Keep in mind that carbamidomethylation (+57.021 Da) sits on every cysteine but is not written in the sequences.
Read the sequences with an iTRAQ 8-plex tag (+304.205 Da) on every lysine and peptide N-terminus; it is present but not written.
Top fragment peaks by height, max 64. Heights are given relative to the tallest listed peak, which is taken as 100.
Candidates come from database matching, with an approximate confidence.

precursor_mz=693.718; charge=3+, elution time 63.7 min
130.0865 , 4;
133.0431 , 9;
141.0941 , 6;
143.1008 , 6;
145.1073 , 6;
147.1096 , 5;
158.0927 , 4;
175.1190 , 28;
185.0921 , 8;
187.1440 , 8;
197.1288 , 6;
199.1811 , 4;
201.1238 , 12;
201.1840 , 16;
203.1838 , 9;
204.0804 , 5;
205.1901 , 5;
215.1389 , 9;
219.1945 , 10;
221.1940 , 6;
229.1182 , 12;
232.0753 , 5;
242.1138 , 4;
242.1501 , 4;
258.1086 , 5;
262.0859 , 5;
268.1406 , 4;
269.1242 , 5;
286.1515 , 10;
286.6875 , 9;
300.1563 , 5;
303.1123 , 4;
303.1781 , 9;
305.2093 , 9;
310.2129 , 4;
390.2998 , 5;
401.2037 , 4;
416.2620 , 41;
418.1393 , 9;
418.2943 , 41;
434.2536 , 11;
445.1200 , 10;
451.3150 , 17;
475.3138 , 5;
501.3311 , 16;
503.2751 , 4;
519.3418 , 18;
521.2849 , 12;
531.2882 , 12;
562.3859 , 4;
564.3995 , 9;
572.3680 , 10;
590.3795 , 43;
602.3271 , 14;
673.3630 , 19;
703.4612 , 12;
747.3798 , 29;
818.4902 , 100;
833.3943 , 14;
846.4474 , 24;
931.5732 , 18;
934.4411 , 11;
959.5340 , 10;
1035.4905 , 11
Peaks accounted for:
ion	m/z
imm(C(cam))	133.0431
y(1)-NH3+	158.0927
y(1)+	175.1190
int. LT-CO	187.1440
int. LT-H2O	197.1288
int. ID-CO	201.1238
int. CA-CO	204.0804
int. LT	215.1389
int. ID	229.1182
int. CA	232.0753
int. IQ	242.1501
int. AAD	258.1086
int. TC	262.0859
y(2)-NH3+	286.1515
int. AID	300.1563
int. CAA	303.1123
y(2)+	303.1781
whole tag	305.2093
a(1)+	390.2998
int. TAID	401.2037
y(3)+	416.2620
int. CAAD	418.1393
b(1)+	418.2943
b(2)-H2O+	501.3311
b(2)+	519.3418
y(4)+	531.2882
a(3)+	562.3859
b(3)-H2O+	572.3680
b(3)+	590.3795
y(5)+	602.3271
y(6)+	673.3630
b(4)+	703.4612
b(5)+	818.4902
y(7)+	833.3943
b(6)+	931.5732
y(8)+	934.4411
y(9)+	1035.4905
Best hit: LTAIDILTTCAADIQR
Confidence: 99%
Close rivals: -
Modifications: only the fixed ones; Calculated monoisotopic mass: 2078.1348 Da; Explained intensity: 70%; Cleavages seen: 15 of 15; Order taken from the database: none

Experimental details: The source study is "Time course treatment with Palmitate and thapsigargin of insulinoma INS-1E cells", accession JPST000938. Sample: Rattus rattus. Recorded for this sample: material: INS-1E insulinoma cells; strain: INS-1E. Cleavage enzyme: trypsin. Run on LTQ Orbitrap Velos, fragmented with HCD.